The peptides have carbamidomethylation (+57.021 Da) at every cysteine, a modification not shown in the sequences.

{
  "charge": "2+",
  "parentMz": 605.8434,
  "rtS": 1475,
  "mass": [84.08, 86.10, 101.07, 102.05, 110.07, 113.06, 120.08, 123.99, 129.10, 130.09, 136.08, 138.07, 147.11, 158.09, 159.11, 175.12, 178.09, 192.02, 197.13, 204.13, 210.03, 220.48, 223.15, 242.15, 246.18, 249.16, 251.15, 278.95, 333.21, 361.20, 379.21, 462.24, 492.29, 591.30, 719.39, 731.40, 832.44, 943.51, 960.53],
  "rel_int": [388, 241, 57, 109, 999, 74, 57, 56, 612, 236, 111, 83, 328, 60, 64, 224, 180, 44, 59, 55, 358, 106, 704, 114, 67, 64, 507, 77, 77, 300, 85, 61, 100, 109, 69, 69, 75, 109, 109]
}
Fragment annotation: 110.07 = immonium H, 223.15 = a2, 129.10 = y1-H2O, 251.15 = b2, 84.08 = immonium K-NH3, 147.11 = y1, 361.20 = b3-H2O, 86.10 = immonium L/I, 130.09 = y1-NH3, 242.15 = int(LQ), 102.05 = immonium E, 943.51 = y8-NH3, 591.30 = y5, 960.53 = y8, 492.29 = b4, 379.21 = b3, 333.21 = y3, 719.39 = y6, 246.18 = y2, 101.07 = immonium Q
Putative peptide: HLQLKEESVK
Conf.: 99%
Next best: n/a
Modifications: none; Calculated mass: 1209.6717 Da; Precursor error: +0.4 ppm; Cleavages seen: 7 of 9

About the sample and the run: Sample: Mus musculus. Experimental condition: strain: C57BL/6J; material: brain extracellular vesicles. Proteins were subjected to digestion with trypsin. The measurements were made on Q Exactive HF.